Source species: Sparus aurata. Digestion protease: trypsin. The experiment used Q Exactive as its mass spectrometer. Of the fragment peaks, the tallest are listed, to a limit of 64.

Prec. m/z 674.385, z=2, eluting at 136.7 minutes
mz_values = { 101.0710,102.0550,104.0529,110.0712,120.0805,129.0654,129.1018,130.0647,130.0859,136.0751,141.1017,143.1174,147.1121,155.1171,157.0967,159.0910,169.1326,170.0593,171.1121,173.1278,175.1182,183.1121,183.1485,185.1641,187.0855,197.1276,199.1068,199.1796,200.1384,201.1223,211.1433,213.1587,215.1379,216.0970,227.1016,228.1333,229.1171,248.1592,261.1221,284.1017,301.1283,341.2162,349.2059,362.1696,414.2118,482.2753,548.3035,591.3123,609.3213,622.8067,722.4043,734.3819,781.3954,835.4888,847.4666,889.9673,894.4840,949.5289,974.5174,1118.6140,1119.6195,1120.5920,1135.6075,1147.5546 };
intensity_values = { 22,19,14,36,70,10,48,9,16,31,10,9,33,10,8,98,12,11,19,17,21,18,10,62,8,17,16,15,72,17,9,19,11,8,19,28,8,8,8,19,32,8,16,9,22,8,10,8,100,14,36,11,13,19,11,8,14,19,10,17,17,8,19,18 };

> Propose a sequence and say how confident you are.
LVWNLLPYTTK
Probability: 99%

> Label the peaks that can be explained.
147.11 y1; 248.16 y2; 349.21 y3; 609.32 y5; 722.40 y6; 835.49 y7; 949.53 y8; 1135.61 y9; 213.16 b2; 129.10 y1-H2O; 130.09 y1-NH3; 591.31 y5-H2O; 185.16 a2; 341.22 int NLL; 362.17 int PYT; 414.21 int WNL; 136.08 imm Y; 159.09 imm W

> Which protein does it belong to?
Signal transducer and activator of transcription (LOC115571114, A0A671V3S9), residues 646 to 656.

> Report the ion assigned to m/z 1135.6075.
The peak at m/z 1135.6075 belongs to y9, i.e. the last 9 residues (WNLLPYTTK), charge 1+.

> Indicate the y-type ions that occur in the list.
y1, y2, y3, y5, y6, y7, y8 and y9.